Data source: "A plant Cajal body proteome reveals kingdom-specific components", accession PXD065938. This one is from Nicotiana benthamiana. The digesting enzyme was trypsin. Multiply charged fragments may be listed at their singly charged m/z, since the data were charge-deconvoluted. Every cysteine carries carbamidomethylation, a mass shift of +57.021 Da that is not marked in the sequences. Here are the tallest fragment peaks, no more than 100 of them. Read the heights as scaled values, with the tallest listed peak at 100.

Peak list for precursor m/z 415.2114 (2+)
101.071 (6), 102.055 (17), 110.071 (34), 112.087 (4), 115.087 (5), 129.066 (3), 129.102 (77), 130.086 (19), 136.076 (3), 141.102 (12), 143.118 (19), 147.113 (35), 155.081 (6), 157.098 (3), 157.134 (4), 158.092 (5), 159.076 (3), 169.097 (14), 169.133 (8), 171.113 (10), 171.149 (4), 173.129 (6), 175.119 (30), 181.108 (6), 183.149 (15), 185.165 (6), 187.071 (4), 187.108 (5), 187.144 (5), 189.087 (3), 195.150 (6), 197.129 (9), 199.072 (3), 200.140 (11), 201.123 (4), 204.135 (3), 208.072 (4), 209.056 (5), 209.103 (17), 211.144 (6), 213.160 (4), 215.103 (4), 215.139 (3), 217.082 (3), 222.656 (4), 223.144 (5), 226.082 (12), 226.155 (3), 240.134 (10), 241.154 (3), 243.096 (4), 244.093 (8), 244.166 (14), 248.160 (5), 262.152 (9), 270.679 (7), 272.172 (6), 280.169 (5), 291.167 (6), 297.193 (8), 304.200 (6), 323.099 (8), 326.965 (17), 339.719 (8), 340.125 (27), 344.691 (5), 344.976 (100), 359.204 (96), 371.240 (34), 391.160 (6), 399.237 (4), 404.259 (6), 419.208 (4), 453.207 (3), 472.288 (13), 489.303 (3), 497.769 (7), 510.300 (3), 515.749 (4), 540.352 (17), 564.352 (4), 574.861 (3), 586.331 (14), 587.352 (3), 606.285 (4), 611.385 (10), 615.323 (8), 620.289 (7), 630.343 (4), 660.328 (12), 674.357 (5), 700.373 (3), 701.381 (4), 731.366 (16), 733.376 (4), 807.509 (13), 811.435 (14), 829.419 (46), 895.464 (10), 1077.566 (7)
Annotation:
175.12	y(1)
262.15	y(2)
359.20	y(3)
472.29	y(4)
586.33	y(5)
700.37	y(6)
244.09	b(2)
158.09	y(1)-NH3
226.08	b(2)-H2O
340.13	b(3)-H2O
453.21	b(4)-H2O
102.06	a(1)
829.42	precursor
112.09	immonium R-NH3
Sequence: ENNLPSR (almost certain, 99%)
PTMs: none; Chemical formula: C33H56N12O13; Monoisotopic mass: 828.4090 Da; Error: -0.9 ppm; Share of listed intensity explained: 26%; Bonds covered: 6 of 6; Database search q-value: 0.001; Residues whose order the peaks leave open: none